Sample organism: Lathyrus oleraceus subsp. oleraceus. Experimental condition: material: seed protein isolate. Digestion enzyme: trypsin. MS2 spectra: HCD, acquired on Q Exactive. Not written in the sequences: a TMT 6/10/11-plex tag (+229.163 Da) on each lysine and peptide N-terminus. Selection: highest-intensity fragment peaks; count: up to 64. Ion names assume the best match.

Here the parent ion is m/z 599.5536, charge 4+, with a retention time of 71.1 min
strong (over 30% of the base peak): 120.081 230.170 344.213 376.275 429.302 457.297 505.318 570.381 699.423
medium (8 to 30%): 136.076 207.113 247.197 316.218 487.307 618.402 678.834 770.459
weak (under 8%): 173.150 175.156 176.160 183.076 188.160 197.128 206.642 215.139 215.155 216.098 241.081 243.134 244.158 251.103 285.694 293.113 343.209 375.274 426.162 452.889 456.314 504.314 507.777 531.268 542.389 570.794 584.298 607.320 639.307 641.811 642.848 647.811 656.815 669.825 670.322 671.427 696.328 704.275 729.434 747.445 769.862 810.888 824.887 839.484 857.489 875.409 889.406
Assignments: 376.275 (y1) | 505.318 (y2) | 618.402 (y3) | 747.445 (y4) | 639.307 (y8++) | 696.328 (y9++) | 769.862 (y10++) | 344.213 (b1) | 457.297 (b2) | 570.381 (b3) | 699.423 (b4) | 770.459 (b5) | 857.489 (b6) | 487.307 (y2-H2O) | 244.158 (y2-H2O++) | 729.434 (y4-H2O) | 839.484 (b6-H2O) | 316.218 (a1) | 429.302 (a2) | 542.389 (a3) | 671.427 (a4) | 215.139 (LE-CO internal) | 216.098 (NT internal) | 243.134 (LE internal) | 293.113 (YE internal) | 120.081 (imm F) | 136.076 (imm Y) | 230.170 (tag ion)
Likeliest peptide: NILEASFNTDYEEIEK + a sodium ion in place of a proton (+21.982 Da) (site open) - 90%
Precursor neutral mass: 2394.185 Da